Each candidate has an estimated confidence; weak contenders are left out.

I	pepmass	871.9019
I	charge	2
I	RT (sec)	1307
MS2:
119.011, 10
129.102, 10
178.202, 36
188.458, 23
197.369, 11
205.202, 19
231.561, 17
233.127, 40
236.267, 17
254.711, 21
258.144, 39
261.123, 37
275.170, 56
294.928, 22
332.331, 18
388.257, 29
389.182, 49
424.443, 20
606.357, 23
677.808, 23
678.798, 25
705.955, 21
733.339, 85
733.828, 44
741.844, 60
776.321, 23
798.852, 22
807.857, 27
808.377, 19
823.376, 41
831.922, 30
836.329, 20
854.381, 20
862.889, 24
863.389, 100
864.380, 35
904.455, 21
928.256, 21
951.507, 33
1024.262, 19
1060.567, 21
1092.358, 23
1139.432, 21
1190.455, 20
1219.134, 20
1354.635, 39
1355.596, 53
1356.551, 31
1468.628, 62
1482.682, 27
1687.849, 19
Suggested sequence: PYQC[Carbamidomethyl]NEC[Carbamidomethyl]GKAFIQK
How sure: very high
Elemental formula: C75H115N21O23S2
Mass error: -1.4 ppm
Matched intensity: 53%
Residues whose order the peaks leave open: C4-E6, C7-K9, A10-F11
Peak annotations:
* 275.170 = y2
* 388.257 = y3
* 606.357 = y5
* 951.507 = y8
* 1354.635 = y11
* 677.808 = y11^2
* 1482.682 = y12
* 741.844 = y12^2
* 823.376 = y13^2
* 261.123 = b2
* 389.182 = b3
* 1468.628 = b12
* 798.852 = b13^2
* 129.102 = y1-18
* 258.144 = y2-17
* 733.339 = y12-17^2
* 1190.455 = b10-18
* 233.127 = a2
* 862.889 = p-18^2
* 863.389 = p-17^2

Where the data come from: Conditions of this sample: run type: standard. Fragmentation technique: HCD. The sample consists of synthetic peptides.